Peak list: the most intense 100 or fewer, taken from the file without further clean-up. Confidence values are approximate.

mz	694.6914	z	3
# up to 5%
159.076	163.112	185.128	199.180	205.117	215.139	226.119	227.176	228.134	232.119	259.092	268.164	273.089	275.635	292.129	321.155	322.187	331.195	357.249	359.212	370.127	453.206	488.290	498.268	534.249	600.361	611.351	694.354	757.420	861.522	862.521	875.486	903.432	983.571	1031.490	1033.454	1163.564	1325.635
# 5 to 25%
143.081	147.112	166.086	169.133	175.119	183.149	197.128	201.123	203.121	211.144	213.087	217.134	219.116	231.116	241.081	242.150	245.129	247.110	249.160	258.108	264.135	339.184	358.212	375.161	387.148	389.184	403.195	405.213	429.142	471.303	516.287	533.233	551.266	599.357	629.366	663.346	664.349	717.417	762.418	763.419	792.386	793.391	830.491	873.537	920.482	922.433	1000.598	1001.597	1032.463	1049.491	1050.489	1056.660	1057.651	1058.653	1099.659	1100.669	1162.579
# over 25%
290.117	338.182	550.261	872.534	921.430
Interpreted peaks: 175.119 y1 +R | 338.182 y2 +Y | 453.206 y3 +D | 550.261 y4 +P | 275.635 y4^2 | 663.346 y5 +I | 792.386 y6 +E | 921.430 y7 +E | 1049.491 y8 +Q | 1162.579 y9 +I | 1325.635 y10 +Y | 159.076 b2 +AS | 403.195 b4 +PF | 516.287 b5 +L | 629.366 b6 +L | 757.420 b7 +Q | 920.482 b8 +Y | 321.155 y2-17 | 533.233 y4-17 | 903.432 y7-18 | 1031.490 y8-18 | 1032.463 y8-17 | 498.268 b5-18 | 611.351 b6-18 | 228.134 a3 | 488.290 a5 | 358.212 int(PFL) | 387.148 int(QEE) | 405.213 int(LQY) | 599.357 int(PFLLQ) | 762.418 int(PFLLQY) | 339.184 y2 M+1 | 359.212 int(PFL) M+1 | 551.266 y4 M+1 | 600.361 int(PFLLQ) M+1 | 664.349 y5 M+1 | 763.419 int(PFLLQY) M+1 | 793.391 y6 M+1 | 922.433 y7 M+1 | 1050.489 y8 M+1
ID: ASPFLLQYIQEEIPDYR
Certainty: about even
Other candidates: ASPFLLQYIQEEIPN[Deamidated]YR (less likely)
Different peptides fit this precursor.

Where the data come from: Organism: Homo sapiens. Experimental condition: material: cell line; strain: OVKATE. Proteins were cut into peptides with trypsin. Spectra were acquired by HCD fragmentation.